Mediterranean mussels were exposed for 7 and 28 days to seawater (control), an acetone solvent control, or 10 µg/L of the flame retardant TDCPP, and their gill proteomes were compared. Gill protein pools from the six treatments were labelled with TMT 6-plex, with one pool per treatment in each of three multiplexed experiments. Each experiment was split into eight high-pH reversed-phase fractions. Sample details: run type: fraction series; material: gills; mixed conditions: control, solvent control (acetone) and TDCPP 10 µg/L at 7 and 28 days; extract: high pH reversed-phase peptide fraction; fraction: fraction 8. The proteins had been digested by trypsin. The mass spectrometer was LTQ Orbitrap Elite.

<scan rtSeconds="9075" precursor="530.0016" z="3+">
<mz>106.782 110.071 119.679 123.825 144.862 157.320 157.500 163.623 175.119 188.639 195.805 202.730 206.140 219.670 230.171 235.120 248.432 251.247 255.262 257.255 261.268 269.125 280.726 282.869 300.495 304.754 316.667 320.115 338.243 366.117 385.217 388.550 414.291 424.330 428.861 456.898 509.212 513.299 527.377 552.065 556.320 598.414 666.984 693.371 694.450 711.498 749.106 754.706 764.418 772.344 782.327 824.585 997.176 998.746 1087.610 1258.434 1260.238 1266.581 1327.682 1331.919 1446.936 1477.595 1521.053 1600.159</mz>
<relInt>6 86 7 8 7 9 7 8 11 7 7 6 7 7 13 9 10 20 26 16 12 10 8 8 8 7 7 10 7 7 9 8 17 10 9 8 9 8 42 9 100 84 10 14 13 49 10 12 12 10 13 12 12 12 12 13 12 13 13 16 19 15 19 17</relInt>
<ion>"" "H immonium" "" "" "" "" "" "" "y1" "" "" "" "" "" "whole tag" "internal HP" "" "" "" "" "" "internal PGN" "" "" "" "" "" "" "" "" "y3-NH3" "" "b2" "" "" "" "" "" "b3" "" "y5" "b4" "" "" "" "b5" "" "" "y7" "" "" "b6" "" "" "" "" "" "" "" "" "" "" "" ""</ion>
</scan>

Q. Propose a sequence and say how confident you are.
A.
1. (tmt)-ALLAILAHPGNIR (0.99)

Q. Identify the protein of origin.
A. UBA domain-containing protein (MGAL_10B028690, A0A8B6HSW7), residues 134 to 146.

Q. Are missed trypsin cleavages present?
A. Missed sites: 0.

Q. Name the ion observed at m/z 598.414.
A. Ion b4 is the peak at m/z 598.414: the first 4 residues (ALLA), charge 1+.